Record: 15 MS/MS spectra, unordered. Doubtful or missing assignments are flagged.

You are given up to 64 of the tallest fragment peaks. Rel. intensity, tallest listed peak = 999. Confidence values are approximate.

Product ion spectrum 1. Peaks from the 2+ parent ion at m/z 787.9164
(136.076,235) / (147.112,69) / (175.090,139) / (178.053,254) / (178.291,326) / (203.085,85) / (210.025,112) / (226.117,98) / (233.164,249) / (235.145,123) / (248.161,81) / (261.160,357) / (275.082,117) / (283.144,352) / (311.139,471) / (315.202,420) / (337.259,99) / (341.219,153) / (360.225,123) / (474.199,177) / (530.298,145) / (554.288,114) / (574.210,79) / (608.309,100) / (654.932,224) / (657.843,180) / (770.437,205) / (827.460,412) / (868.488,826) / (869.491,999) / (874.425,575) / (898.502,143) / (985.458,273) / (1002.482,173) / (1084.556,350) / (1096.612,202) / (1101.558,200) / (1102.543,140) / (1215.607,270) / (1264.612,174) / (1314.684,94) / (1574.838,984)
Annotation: 147.112 y1 +K; 248.161 y2 +T; 770.437 y7; 827.460 y8 +G; 898.502 y9 +A; 1084.556 y11 +DA; 1215.607 y12 +M; 608.309 y12(2+); 1314.684 y13 +V; 657.843 y13(2+); 261.160 b2 +FL; 360.225 b3 +V; 233.164 a2; 226.117 int. AGP
Proposed peptide: FLVMDAAGPPKAETK (confidence 0.99)
Modifications: none | Molecular formula: C71H115N17O21S | Calculated monoisotopic mass: 1573.8174 Da | Error: +0.5 ppm | From protein: Uroplakin-3b (Upk3b, Q80YF6) | Organism: Mus musculus

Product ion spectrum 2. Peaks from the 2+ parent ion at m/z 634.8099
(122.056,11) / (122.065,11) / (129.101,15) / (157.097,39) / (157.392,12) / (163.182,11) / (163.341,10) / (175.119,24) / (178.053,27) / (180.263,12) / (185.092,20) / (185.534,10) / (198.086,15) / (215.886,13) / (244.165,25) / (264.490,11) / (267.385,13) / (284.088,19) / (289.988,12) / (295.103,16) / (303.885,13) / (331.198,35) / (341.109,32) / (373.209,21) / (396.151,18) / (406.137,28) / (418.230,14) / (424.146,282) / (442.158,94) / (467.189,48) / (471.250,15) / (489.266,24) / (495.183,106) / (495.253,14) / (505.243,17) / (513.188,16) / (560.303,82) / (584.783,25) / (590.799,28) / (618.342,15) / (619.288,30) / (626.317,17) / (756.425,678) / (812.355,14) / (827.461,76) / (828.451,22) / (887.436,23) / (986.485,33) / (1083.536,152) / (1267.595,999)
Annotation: 244.165 y2 +PK; 331.198 y3 +S; 418.230 y4 +S; 489.266 y5 +A; 560.303 y6 +A; 756.425 y8 +PV; 827.461 y9 +A; 284.088 b3 +[Gln->pyro-Glu]-QDG; 341.109 b4 +G; 442.158 b5 +T; 129.101 y1-H2O; 424.146 b5-H2O; 495.183 b6-H2O; 157.097 int. SP-CO; 185.092 int. SP
Proposed peptide: [Gln->pyro-Glu]-QDGGTAPVAASSPK (confidence 0.99)
Modifications: cyclisation to pyroglutamate on the N-terminus | Molecular formula: C53H85N15O21 | Calculated monoisotopic mass: 1267.6044 Da | Error: +0.6 ppm | From protein: RNA-binding protein 15 (Rbm15, Q0VBL3) | Organism: Mus musculus

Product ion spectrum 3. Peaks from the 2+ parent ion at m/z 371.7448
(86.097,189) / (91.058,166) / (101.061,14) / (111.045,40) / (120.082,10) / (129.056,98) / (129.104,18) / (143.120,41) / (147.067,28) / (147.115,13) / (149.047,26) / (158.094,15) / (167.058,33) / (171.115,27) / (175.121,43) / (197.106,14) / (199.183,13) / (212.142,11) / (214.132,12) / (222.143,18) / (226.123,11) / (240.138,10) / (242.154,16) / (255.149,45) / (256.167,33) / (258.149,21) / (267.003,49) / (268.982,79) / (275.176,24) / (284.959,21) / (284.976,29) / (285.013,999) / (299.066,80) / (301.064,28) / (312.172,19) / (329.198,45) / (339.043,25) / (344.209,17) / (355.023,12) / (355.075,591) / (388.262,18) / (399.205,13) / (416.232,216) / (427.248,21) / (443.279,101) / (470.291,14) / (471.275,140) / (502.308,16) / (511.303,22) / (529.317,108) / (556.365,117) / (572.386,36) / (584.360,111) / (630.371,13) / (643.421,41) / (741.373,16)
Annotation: 147.115 y1 +K; 275.176 y3 +GA; 388.262 y4 +L; 572.386 y6 +AI; 643.421 y7 +A; 171.115 b2 +VA; 242.154 b3 +A; 129.104 y1-H2O; 258.149 y3-NH3; 143.120 a2; 86.097 imm L/I
Proposed peptide: VAAILGAK (confidence 0.90)
Modifications: none | Molecular formula: C34H63N9O9 | Calculated monoisotopic mass: 741.4749 Da | Error: +0.2 ppm | From protein: OTU domain-containing protein 6A (Otud6a, Q6IE21) | Organism: Mus musculus

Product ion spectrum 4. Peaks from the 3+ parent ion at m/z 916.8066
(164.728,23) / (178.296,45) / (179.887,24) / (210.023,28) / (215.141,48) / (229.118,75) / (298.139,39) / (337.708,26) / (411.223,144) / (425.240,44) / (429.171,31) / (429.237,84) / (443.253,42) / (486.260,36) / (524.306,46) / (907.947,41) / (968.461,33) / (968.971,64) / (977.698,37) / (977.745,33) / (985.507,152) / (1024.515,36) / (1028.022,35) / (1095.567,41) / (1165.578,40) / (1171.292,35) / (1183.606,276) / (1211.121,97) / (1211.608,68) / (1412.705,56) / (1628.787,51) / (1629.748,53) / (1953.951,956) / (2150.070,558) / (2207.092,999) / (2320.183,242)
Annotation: 985.507 y8; 1183.606 y10 +PT; 1412.705 y12 +TQ; 1628.787 y14 +SE; 1953.951 y17 +PEV; 2150.070 y19 +PV; 2207.092 y20 +G; 2320.183 y21 +L; 1211.121 y22(2+) +T; 229.118 b2 +LD; 429.237 b4 +VT; 968.971 y17-NH3(2+); 411.223 b4-H2O; 524.306 b5-H2O; 215.141 int. TL; 425.240 int. VPEV
Proposed peptide: LDVTLGPVPEVSETQPTPQNQDQKK (confidence 0.90)
Modifications: none | Molecular formula: C118H194N32O43 | Calculated monoisotopic mass: 2747.3978 Da | Error: +0.1 ppm | From protein: Probable rRNA-processing protein EBP2 (Ebna1bp2, Q9D903) | Organism: Mus musculus

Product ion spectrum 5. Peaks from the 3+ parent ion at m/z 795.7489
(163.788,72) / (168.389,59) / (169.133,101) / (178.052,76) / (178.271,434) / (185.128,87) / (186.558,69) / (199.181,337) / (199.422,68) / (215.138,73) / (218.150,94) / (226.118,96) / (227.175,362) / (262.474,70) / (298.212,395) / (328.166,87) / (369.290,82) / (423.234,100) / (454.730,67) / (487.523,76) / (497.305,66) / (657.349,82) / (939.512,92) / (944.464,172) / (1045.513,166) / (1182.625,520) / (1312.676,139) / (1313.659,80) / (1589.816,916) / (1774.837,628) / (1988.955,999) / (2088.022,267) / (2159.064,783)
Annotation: 218.150 y2 +AK; 1312.676 y12; 1774.837 y16; 944.464 y17(2+) +I; 1988.955 y18 +T; 2088.022 y19 +V; 2159.064 y20 +A; 227.175 b2 +IL; 298.212 b3 +A; 199.181 a2; 185.128 int. LA; 215.138 int. TI
Proposed peptide: ILAVTISEMDTGNDDKHTLLAK (confidence 0.90)
Modifications: none | Molecular formula: C102H173N27O36S | Calculated monoisotopic mass: 2384.2257 Da | Error: -0.4 ppm | From protein: Short transient receptor potential channel 4-associated protein (Trpc4ap, Q9JLV2) | Organism: Mus musculus

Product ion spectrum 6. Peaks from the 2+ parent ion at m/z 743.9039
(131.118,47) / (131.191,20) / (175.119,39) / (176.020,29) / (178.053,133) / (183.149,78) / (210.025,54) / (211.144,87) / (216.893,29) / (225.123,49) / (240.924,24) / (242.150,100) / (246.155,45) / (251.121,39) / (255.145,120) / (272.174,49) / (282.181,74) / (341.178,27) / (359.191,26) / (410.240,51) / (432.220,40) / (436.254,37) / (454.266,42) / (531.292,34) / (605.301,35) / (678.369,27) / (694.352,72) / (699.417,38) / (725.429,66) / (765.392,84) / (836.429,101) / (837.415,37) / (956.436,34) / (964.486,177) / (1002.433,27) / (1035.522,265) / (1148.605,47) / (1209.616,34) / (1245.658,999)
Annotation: 175.119 y1 +R; 246.155 y2 +A; 432.220 y4 +GE; 531.292 y5 +V; 694.352 y6 +Y; 765.392 y7 +A; 836.429 y8 +A; 964.486 y9 +Q; 1035.522 y10 +A; 1148.605 y11 +L; 1245.658 y12 +P; 242.150 b2 +LQ; 225.123 b2-NH3; 183.149 int. PL-CO; 211.144 int. PL; 282.181 int. PLA; 410.240 int. QPLA
Proposed peptide: LQPLAQAAYVGEAR (confidence 0.99)
Modifications: none | Molecular formula: C66H107N19O20 | Calculated monoisotopic mass: 1485.7940 Da | Error: -0.5 ppm | From protein: Programmed cell death 7 (Pdcd7, Q3U2X6) | Organism: Mus musculus

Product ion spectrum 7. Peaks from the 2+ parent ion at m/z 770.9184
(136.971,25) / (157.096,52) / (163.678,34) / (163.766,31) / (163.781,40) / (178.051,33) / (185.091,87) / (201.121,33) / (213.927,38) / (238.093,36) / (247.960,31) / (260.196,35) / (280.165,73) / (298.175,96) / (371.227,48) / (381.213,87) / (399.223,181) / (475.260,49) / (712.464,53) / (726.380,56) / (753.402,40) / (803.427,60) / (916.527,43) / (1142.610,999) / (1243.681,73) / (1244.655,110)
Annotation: 260.196 y2 +LK; 712.464 y6; 1142.610 y10; 185.091 b2 +SP; 298.175 b3 +L; 399.223 b4 +T; 371.227 y3-H2O; 280.165 b3-H2O; 381.213 b4-H2O; 157.096 a2
Proposed peptide: SPLTPSDMPLLELK (confidence 0.90)
Modifications: none | Molecular formula: C69H117N15O22S | Calculated monoisotopic mass: 1539.8218 Da | Error: +0.3 ppm | From protein: Activating signal cointegrator 1 complex subunit 2 (Ascc2, Q91WR3) | Organism: Mus musculus

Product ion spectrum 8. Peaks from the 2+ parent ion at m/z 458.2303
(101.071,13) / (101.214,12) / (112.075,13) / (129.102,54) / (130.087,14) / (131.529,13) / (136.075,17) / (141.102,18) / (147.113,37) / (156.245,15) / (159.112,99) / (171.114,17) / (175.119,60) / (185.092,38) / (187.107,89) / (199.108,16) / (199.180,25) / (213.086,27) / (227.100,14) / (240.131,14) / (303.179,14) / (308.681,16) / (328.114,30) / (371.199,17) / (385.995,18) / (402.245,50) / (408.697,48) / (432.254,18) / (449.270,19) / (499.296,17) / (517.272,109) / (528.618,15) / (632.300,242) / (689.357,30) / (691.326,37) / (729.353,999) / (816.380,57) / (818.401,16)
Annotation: 175.119 y1 +R; 303.179 y2 +Q; 402.245 y3 +V; 517.272 y4 +D; 632.300 y5 +D; 729.353 y6 +P; 816.380 y7 +S; 408.697 y7(2+); 187.107 b2 +VS; 159.112 a2; 185.092 int. SP; 213.086 int. PD; 328.114 int. PDD; 101.071 imm Q
Proposed peptide: VSPDDVQR (confidence 0.99)
Modifications: none | Molecular formula: C37H62N12O15 | Calculated monoisotopic mass: 914.4458 Da | Error: +0.3 ppm | From protein: Interferon-induced, double-stranded RNA-activated protein kinase (Eif2ak2, Q03963) | Organism: Mus musculus

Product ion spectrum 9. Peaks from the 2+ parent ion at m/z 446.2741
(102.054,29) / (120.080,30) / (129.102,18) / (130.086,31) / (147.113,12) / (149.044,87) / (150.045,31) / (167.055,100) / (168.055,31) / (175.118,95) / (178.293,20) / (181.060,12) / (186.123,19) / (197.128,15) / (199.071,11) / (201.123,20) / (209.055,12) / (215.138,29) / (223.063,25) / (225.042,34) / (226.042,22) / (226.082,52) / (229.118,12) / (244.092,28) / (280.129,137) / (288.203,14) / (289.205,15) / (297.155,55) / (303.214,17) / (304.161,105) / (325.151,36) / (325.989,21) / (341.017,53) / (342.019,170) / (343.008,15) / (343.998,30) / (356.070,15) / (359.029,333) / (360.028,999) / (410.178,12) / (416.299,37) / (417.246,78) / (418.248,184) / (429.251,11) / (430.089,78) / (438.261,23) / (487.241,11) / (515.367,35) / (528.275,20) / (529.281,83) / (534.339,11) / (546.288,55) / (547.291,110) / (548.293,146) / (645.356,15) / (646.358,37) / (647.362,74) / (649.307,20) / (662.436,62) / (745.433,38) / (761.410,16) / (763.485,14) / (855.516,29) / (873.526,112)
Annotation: 147.113 y1 +K; 303.214 y2 +R; 416.299 y3 +I; 515.367 y4 +V; 662.436 y5 +F; 763.485 y6 +T; 745.433 b6; 129.102 y1-H2O; 130.086 y1-NH3; 120.080 imm F
Proposed peptide: QTFVIRK (confidence 0.90)
Modifications: none | Molecular formula: C41H70N12O10 | Calculated monoisotopic mass: 890.5338 Da | Error: -0.2 ppm | From protein: Shugoshin 2A (Sgo2a, Q7TSY8) | Organism: Mus musculus

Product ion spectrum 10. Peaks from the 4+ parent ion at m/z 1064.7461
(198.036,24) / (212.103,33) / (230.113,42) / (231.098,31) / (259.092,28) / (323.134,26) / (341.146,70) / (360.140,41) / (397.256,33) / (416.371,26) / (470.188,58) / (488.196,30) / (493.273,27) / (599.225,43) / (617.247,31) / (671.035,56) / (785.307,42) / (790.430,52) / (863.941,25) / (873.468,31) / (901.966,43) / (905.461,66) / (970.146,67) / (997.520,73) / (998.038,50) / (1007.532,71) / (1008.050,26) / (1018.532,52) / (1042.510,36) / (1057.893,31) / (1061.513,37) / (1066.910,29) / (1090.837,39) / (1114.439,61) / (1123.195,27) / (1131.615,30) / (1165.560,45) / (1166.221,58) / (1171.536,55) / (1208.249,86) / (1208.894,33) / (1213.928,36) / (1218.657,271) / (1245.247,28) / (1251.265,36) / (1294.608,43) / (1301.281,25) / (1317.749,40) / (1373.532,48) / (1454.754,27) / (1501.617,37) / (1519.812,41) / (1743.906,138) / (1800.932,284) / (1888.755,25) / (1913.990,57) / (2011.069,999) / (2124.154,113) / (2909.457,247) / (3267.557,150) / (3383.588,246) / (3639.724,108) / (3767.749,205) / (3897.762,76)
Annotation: 397.256 y3 +HLK; 790.430 y6 +QHQ; 905.461 y7 +D; 1018.532 y8 +L; 1131.615 y9 +L; 1218.657 y10 +S; 1317.749 y11 +V; 1743.906 y15; 1800.932 y16 +G; 1913.990 y17 +L; 2011.069 y18 +P; 671.035 y18(3+); 2124.154 y19 +I; 1454.754 y26(2+); 970.146 y26(3+); 3383.588 y31; 3639.724 y33 +QQ; 1213.928 y33(3+); 3897.762 y35 +EE; 230.113 b3 +GAT; 488.196 b5 +EE; 617.247 b6 +E; 1066.910 b20(2+); 863.941 y15-NH3(2+); 997.520 y18-NH3(2+); 212.103 b3-H2O; 341.146 b4-H2O; 470.188 b5-H2O; 599.225 b6-H2O; 1114.439 b11-H2O; 1057.893 b20-H2O(2+); 231.098 int. TE; 259.092 int. EE; 360.140 int. TEE; 493.273 int. PLGPQ
Proposed peptide: GATEEEQQDSGSEPRGDEDDIPLGPQSNVSLLDQHQHLK (confidence 0.90)
Modifications: none | Molecular formula: C175H275N53O71 | Calculated monoisotopic mass: 4254.9537 Da | Error: +0.4 ppm | From protein: Probable ATP-dependent RNA helicase DDX41 (Ddx41, Q91VN6) | Organism: Mus musculus

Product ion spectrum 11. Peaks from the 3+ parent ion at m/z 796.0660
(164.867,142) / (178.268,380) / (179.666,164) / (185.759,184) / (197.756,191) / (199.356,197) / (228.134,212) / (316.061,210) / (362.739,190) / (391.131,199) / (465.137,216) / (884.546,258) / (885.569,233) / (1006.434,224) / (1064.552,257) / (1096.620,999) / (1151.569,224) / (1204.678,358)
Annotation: 884.546 y8; 1096.620 y10 +PD; 391.131 b3 +DQM[Oxidation]
Proposed peptide: DQM[Oxidation]LQVQNSTEPDPLLATLEK (confidence 0.60)

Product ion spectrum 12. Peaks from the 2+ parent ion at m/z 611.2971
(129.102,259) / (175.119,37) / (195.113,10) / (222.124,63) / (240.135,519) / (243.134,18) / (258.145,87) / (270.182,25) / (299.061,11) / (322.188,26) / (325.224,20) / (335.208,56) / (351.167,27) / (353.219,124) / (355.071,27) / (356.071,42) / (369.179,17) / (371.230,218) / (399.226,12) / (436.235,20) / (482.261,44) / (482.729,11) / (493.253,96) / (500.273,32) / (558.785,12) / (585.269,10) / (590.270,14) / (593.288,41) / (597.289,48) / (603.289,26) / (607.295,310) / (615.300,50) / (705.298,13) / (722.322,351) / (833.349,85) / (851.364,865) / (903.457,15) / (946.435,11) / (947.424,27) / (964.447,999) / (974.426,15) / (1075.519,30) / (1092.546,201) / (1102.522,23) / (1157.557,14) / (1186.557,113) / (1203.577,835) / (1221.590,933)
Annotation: 175.119 y1 +R; 322.188 y2 +F; 436.235 y3 +N; 493.253 y4 +G; 607.295 y5 +N; 722.322 y6 +D; 851.364 y7 +E; 964.447 y8 +I; 482.729 y8(2+); 1092.546 y9 +K; 258.145 b2 +EK; 371.230 b3 +I; 500.273 b4 +E; 615.300 b5 +D; 590.270 y5-NH3; 705.298 y6-NH3; 833.349 y7-H2O; 946.435 y8-H2O; 947.424 y8-NH3; 1075.519 y9-NH3; 240.135 b2-H2O; 353.219 b3-H2O; 482.261 b4-H2O; 597.289 b5-H2O; 1221.590 p; 243.134 int. IE
Proposed peptide: EKIEDNGNFR (confidence 0.99)
Modifications: none | Molecular formula: C51H80N16O19 | Calculated monoisotopic mass: 1220.5786 Da | Error: +0.9 ppm

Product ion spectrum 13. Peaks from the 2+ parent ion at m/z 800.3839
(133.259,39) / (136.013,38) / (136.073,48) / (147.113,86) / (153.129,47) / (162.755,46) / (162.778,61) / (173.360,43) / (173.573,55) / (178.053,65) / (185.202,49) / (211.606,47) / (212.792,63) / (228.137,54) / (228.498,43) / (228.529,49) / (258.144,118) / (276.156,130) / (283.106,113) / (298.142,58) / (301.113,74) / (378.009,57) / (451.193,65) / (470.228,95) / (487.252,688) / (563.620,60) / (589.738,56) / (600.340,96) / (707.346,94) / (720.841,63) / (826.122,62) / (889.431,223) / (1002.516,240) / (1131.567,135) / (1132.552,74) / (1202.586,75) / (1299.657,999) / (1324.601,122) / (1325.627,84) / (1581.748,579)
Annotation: 147.113 y1 +K; 276.156 y2 +E; 889.431 y7; 1002.516 y8 +I; 1131.567 y9 +E; 1202.586 y10 +A; 1299.657 y11 +P; 707.346 y12(2+) +N; 301.113 b3 +EGN; 1324.601 b12; 258.144 y2-H2O; 283.106 b3-H2O; 451.193 b5-H2O
Proposed peptide: EGNPAEINVERDEK (confidence 0.99)
Modifications: none | Molecular formula: C65H106N20O27 | Calculated monoisotopic mass: 1598.7536 Da | Error: -0.2 ppm | From protein: Serrate RNA effector molecule homolog (Srrt, Q99MR6) | Organism: Mus musculus

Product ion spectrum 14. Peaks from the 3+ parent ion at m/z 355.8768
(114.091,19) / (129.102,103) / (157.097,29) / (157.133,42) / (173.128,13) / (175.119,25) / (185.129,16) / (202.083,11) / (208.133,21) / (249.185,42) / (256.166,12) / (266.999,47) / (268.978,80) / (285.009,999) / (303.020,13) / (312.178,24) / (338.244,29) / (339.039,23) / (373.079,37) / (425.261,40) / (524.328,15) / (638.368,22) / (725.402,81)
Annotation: 175.119 y1 +R; 312.178 y2 +H; 425.261 y3 +L
Proposed peptide: IITQNALHR (confidence 0.90)
Modifications: none | Molecular formula: C46H80N16O13 | Calculated monoisotopic mass: 1064.6091 Da | Error: -0.5 ppm | From protein: Sodium channel modifier 1 (Scnm1, Q8K136) | Organism: Mus musculus

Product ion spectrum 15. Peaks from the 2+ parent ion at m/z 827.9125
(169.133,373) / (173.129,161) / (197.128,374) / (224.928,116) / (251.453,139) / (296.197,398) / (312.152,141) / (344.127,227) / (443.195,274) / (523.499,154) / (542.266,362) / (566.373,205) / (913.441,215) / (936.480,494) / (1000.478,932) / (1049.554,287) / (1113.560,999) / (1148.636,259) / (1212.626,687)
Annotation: 913.441 y7; 1000.478 y8 +S; 1113.560 y9 +L; 1212.626 y10 +V; 344.127 b3 +MDP; 443.195 b4 +V; 542.266 b5 +V; 936.480 y8-CH4SO; 1049.554 y9-CH4SO; 1148.636 y10-CH4SO; 169.133 int. PV-CO; 197.128 int. PV; 296.197 int. PVV; 312.152 int. DPV
Proposed peptide: MDPVVLSYM[Oxidation]DSLLR (confidence 0.90)
Modifications: oxidation on M9 | Molecular formula: C72H119N17O23S2 | Calculated monoisotopic mass: 1653.8106 Da | Error: -0.1 ppm | From protein: Sentrin-specific protease 8 (Senp8, Q9D2Z4) | Organism: Mus musculus

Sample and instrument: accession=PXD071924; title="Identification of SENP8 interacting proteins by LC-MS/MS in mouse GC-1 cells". The specimen is from Mus musculus. Digestion: trypsin. Tandem mass spectra were obtained on Orbitrap Fusion Lumos. Where isotope peaks gave a fragment's charge, it was converted to its singly charged m/z.